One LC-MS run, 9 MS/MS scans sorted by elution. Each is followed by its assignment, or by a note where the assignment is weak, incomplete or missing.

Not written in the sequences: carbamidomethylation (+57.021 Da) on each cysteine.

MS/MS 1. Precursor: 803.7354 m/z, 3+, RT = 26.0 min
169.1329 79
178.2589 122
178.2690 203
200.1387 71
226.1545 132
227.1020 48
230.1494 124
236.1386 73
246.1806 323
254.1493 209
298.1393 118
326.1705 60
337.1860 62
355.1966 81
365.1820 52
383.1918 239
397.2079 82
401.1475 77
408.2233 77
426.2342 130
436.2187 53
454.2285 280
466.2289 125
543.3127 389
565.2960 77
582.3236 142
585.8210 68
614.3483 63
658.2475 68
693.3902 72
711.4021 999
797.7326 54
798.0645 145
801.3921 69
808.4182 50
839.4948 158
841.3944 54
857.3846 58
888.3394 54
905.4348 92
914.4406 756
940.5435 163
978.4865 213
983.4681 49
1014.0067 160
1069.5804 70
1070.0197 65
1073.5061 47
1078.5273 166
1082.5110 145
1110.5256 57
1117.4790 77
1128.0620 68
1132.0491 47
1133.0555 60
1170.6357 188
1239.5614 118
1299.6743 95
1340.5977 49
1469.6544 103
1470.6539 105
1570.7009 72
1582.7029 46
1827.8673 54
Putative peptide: DDEILKVQTKEDGDVFMWLK, probability 60%
Explained peaks:
* 1170.6357 = b10
* 798.0645 = precursor-NH3³⁺
* 1239.5614 = y10
* 1299.6743 = b11
* 585.8210 = b10²⁺
* 1110.5256 = y9
* 797.7326 = precursor-H2O³⁺
* 1132.0491 = b19²⁺

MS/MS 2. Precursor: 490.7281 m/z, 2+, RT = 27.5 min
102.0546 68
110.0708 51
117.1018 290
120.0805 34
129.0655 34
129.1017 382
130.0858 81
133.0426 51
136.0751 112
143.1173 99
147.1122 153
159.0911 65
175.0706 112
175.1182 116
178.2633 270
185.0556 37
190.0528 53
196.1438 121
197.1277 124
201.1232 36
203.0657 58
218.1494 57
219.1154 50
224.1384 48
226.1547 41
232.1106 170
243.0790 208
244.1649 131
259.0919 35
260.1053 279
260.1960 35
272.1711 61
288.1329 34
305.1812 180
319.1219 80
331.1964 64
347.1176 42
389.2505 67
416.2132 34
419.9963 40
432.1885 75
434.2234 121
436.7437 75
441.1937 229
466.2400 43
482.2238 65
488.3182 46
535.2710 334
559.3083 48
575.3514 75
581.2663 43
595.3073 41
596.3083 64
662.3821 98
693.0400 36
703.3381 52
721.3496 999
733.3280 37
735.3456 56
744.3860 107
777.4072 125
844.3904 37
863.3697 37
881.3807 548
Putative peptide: VCWTESAK, probability 99%
Elemental formula: C42H65N11O14S
Explained peaks:
* 721.3496 = y6
* 881.3807 = y7
* 129.1017 = y1-H2O
* 535.2710 = y5
* 260.1053 = b2
* 441.1937 = y7²⁺
* 305.1812 = y3
* 232.1106 = a2
* 147.1122 = y1
* 434.2234 = y4
* 130.0858 = y1-NH3
* 319.1219 = int. CW-CO
* 432.1885 = y7-H2O²⁺
* 102.0546 = immonium E
* 159.0911 = immonium W
* 218.1494 = y2
* 703.3381 = y6-H2O
* 133.0426 = immonium C(cam)
* 347.1176 = int. CW
* 863.3697 = y7-H2O
* 201.1232 = y2-NH3
* 288.1329 = int. WT
* 416.2132 = y4-H2O

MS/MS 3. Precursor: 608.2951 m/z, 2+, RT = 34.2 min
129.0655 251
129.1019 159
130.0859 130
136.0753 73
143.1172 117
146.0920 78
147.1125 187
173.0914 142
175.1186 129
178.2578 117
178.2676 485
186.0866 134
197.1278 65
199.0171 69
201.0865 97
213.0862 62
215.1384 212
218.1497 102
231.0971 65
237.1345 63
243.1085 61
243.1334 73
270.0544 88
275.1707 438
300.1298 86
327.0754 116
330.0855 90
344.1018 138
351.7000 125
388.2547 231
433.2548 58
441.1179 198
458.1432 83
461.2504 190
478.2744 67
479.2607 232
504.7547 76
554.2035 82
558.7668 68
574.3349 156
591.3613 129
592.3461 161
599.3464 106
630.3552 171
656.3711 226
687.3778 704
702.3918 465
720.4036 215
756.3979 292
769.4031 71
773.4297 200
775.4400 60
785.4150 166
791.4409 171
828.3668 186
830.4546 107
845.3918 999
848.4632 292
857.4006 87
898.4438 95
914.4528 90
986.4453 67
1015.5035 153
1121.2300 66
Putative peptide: AETEEGPDVLR, probability 90%
Elemental formula: C50H82N14O21
Explained peaks:
* 656.3711 = y6
* 785.4150 = y7
* 1015.5035 = y9
* 173.0914 = a2
* 175.1186 = y1
* 599.3464 = y5
* 201.0865 = b2
* 914.4528 = y8
Further peaks fit a co-eluting peptide: EIVHIQAGQCGNQIGAK [z=3] - y1 147.1125, y2 218.1497, b2 243.1334, y3 275.1707, y4 388.2547, b4 479.2607, b5 592.3461, y6 630.3552, y7 687.3778, b6 720.4036, b7 791.4409, b8 848.4632

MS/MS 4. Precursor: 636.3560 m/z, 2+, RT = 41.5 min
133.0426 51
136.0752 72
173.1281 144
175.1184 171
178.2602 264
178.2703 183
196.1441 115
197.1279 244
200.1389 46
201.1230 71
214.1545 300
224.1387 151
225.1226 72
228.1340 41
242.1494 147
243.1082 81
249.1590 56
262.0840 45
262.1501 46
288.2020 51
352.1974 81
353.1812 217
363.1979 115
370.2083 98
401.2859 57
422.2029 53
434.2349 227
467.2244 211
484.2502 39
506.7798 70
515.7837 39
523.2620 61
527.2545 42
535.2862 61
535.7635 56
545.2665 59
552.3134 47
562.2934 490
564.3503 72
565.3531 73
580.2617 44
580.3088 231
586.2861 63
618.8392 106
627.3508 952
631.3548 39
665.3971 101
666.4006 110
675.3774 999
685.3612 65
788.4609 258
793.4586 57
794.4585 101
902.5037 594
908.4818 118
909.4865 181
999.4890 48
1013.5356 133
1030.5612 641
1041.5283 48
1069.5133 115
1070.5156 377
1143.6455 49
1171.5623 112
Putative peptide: QLQNIIQATSR, probability 99%
Elemental formula: C53H94N18O18
Explained peaks:
* 675.3774 = y6
* 627.3508 = precursor-H2O²⁺
* 1030.5612 = y9
* 902.5037 = y8
* 562.2934 = y5
* 214.1545 = a2
* 788.4609 = y7
* 580.3088 = b5-NH3
* 434.2349 = y4
* 353.1812 = b3-NH3
* 467.2244 = b4-NH3
* 175.1184 = y1
* 224.1387 = b2-H2O
* 242.1494 = b2
* 1013.5356 = y9-NH3
* 363.1979 = y3
* 370.2083 = b3
* 243.1082 = int. QN
* 352.1974 = b3-H2O
* 225.1226 = b2-NH3
* 506.7798 = y9-H2O²⁺
* 545.2665 = y5-NH3
* 1143.6455 = y10
* 200.1389 = int. NI-CO
* 262.1501 = y2
* 228.1340 = int. NI
* 515.7837 = y9²⁺
* 484.2502 = b4
Further peaks fit a co-eluting peptide: VTCDQTYLLR [z=2] - b2 201.1230, y2 288.2020, y3 401.2859, y4 564.3503, y5 665.3971, y6 793.4586, y7 908.4818

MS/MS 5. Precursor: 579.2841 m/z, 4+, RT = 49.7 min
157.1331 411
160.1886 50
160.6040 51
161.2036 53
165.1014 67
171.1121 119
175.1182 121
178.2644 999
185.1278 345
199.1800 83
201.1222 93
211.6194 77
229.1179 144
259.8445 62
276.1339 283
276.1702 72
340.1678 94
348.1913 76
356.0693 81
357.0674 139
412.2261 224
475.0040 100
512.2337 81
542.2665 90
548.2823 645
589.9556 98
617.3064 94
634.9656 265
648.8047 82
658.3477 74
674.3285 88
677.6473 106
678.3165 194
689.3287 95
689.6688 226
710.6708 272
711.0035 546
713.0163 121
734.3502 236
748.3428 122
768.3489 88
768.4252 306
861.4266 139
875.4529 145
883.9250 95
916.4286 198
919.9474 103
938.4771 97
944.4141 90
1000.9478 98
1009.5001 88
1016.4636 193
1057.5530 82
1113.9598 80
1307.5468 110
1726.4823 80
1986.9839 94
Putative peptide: IAVEAPM[Oxidation]REEYADFKPFER, probability 90%
Elemental formula: C104H156N26O32S
Explained peaks:
* 548.2823 = y4
* 711.0035 = y17³⁺ 13C
* 157.1331 = a2
* 185.1278 = b2
* 710.6708 = y17³⁺
* 734.3502 = y18³⁺
* 412.2261 = y6²⁺
* 175.1182 = y1
* 677.6473 = y16³⁺
* 938.4771 = y7
* 883.9250 = b15²⁺
* 1009.5001 = y8

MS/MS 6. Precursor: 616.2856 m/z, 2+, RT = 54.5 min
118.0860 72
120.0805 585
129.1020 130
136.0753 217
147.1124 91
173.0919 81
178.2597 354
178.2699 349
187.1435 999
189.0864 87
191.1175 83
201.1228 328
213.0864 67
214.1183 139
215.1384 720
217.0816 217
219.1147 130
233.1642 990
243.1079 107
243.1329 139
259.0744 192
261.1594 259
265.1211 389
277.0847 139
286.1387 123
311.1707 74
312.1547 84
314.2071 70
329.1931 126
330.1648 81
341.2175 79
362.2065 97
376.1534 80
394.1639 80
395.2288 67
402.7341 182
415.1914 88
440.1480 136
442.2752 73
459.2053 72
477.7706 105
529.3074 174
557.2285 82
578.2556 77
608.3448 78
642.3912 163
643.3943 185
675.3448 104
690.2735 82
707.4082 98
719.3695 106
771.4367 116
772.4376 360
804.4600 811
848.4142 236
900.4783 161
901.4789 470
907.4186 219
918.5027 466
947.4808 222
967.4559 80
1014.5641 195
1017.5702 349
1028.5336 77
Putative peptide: FITANQYEM[Oxidation]V, probability 99%
Elemental formula: C55H82N12O18S
Explained peaks:
* 233.1642 = a2
* 120.0805 = immonium F
* 265.1211 = y2
* 201.1228 = y2-CH4SO
* 261.1594 = b2
* 907.4186 = y8-CH4SO
* 136.0753 = immonium Y
* 440.1480 = int. YEM[Oxidation]
* 675.3448 = b6
* 362.2065 = b3
* 415.1914 = int. TANQ
* 557.2285 = y4
* 330.1648 = y3-CH4SO
* 394.1639 = y3
* 376.1534 = y3-H2O
* 967.4559 = b8
* 118.0860 = y1
Further peaks fit a co-eluting peptide: TLVNPVNVTFK [z=2] - y1 147.1124, b2 215.1384, b3 314.2071, y3 395.2288, y6 707.4082, y7 804.4600, y8 918.5027, y9 1017.5702

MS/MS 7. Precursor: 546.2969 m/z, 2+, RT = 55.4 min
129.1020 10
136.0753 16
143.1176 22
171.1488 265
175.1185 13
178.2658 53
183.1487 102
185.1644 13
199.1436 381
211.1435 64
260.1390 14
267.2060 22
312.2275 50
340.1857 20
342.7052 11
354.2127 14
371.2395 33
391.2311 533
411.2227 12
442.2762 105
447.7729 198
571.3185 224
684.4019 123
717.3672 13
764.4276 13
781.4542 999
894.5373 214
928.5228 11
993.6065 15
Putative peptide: YGLTNPWIK, probability 60%
Explained peaks:
* 136.0753 = immonium Y
* 928.5228 = y8
* 129.1020 = y1-H2O
Further peaks fit a co-eluting peptide: VVLPIEAPVR [z=2] - y1 175.1185, b2 199.1436, b3 312.2275, y3 371.2395, y4 442.2762, y5 571.3185, y6 684.4019, y7 781.4542, y8 894.5373, y9 993.6065

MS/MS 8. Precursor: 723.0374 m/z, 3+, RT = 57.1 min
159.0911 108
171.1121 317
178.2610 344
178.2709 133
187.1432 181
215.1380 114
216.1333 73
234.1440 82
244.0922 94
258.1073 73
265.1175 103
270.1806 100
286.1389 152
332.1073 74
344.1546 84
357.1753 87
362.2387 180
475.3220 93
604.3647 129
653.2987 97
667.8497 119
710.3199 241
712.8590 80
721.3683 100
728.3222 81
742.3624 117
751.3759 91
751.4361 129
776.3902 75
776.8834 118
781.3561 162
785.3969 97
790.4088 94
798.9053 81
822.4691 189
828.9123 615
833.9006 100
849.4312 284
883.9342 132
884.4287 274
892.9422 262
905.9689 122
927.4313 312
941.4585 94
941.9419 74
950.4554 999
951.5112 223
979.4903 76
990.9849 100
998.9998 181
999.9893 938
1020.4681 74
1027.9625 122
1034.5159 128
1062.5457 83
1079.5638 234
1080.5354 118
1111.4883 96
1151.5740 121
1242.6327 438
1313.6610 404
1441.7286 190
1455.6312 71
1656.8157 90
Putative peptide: VADALTLAVGHVDDM[Oxidation]PQALSK, probability 99%
Elemental formula: C93H155N25O32S
Explained peaks:
* 171.1121 = b2
* 849.4312 = y16²⁺
* 998.9998 = y19²⁺
* 286.1389 = b3
* 1034.5159 = y20²⁺
* 905.9689 = y17²⁺
* 742.3624 = y14²⁺
* 790.4088 = y7
* 357.1753 = b4
* 234.1440 = y2
* 798.9053 = y15²⁺
* 1020.4681 = y9
* 216.1333 = y2-H2O
Further peaks fit a co-eluting peptide: GIVDQSQQAYQEAFEISKK [z=3] - b3 270.1806, y3 362.2387, y4 475.3220, y5 604.3647, y6 751.4361, y7 822.4691, y8 951.5112, y9 1079.5638, y10 1242.6327, y11 1313.6610, y12 1441.7286, y14 1656.8157

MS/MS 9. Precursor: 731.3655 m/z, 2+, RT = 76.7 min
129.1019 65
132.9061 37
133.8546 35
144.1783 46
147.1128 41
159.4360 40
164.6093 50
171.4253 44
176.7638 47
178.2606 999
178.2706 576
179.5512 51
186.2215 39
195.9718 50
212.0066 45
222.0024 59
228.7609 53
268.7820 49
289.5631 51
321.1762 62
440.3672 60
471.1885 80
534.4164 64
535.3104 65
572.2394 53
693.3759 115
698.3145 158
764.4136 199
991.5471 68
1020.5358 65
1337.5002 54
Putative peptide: [Gln->pyro-Glu]-QDLMNIAGTTLSSK, probability 90%
Elemental formula: C61H104N16O23S
Explained peaks:
* 764.4136 = y8
* 698.3145 = b6
* 693.3759 = y7
* 471.1885 = b4
* 991.5471 = y10
* 129.1019 = y1-H2O
* 535.3104 = y5
* 321.1762 = y3
* 147.1128 = y1

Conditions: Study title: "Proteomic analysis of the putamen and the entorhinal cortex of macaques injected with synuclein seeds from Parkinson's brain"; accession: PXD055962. Putamen and entorhinal cortex patches lysed in RIPA; 5 µg protein short SDS-PAGE, in-gel trypsin digestion, peptide extraction; label-free LC-MS/MS on Orbitrap Fusion Lumos. Recorded for this sample: organism: Papio (baboon). The proteins underwent trypsin digestion. The mass spectrometer used was Orbitrap Fusion Lumos, with HCD as the fragmentation method.